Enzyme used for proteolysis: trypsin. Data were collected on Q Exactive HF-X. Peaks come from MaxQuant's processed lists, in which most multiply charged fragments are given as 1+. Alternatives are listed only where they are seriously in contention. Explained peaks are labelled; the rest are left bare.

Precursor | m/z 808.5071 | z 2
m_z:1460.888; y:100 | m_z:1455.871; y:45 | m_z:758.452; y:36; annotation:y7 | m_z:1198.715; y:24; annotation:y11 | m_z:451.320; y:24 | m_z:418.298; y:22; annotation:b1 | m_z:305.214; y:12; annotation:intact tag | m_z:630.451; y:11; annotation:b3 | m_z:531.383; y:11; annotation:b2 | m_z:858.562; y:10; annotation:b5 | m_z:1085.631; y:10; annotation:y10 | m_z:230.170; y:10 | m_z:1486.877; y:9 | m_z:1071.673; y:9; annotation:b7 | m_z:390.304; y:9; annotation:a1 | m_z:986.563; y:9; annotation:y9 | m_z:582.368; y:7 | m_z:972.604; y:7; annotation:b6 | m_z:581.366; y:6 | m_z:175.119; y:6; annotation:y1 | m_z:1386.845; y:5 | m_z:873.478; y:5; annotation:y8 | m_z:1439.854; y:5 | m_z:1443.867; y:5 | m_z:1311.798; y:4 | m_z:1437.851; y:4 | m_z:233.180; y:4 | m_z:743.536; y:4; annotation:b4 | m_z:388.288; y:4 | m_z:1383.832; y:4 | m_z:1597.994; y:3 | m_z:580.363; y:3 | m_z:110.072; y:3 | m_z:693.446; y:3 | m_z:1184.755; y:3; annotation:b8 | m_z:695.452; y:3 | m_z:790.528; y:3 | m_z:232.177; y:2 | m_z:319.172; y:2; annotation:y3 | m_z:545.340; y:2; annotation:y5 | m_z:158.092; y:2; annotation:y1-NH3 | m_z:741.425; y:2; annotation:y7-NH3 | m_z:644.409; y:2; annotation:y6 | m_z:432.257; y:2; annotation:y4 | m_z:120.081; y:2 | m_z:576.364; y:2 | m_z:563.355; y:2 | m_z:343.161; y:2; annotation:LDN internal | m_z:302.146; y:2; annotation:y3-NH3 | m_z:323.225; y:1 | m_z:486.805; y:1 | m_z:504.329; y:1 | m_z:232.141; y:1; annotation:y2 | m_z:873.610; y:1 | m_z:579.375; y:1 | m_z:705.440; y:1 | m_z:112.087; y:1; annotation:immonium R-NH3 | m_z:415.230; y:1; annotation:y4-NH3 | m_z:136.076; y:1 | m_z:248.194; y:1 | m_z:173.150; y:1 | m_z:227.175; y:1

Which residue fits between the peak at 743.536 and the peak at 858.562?
The observed gap, 115.026, agrees with the residue mass of aspartate (D), 115.027.

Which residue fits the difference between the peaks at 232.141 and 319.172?
A gap of 87.031 fits serine (S), residue mass 87.032.

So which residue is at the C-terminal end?
Arginine [R].

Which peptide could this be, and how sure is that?
[TMTpro]-ILVLDNVLLSGR 0.99